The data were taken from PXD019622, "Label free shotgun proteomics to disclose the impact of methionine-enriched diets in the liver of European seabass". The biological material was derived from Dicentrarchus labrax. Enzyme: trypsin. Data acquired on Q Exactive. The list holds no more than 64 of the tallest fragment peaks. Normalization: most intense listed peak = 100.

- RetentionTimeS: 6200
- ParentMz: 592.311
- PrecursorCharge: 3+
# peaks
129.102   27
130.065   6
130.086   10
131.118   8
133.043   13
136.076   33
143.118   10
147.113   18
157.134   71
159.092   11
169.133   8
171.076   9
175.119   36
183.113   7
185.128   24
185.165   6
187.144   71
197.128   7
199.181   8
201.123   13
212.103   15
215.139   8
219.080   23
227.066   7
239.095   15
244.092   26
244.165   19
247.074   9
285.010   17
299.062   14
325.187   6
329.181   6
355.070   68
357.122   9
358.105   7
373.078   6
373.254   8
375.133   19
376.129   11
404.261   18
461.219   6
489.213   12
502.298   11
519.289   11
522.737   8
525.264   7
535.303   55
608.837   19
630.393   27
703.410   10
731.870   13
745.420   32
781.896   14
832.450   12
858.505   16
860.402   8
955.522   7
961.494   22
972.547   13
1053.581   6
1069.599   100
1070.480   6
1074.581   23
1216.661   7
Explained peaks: 175.119: y1 | 373.254: y3 | 502.298: y4 | 630.393: y5 | 745.420: y6 | 858.505: y7 | 972.547: y8 | 1069.599: y9 | 535.303: y9^2 | 1216.661: y10 | 608.837: y10^2 | 731.870: y12^2 | 185.128: b2 | 955.522: y8-17 | 157.134: a2 | 325.187: internal PNL | 375.133: internal QDM
Proposed sequence: ALQDMFPNLDKEVVR (0.99)
Formula: C78H127N21O24S
Intensity explained: 40%
Backbone bonds with an ion: 11 of 14
Organism: Dicentrarchus labrax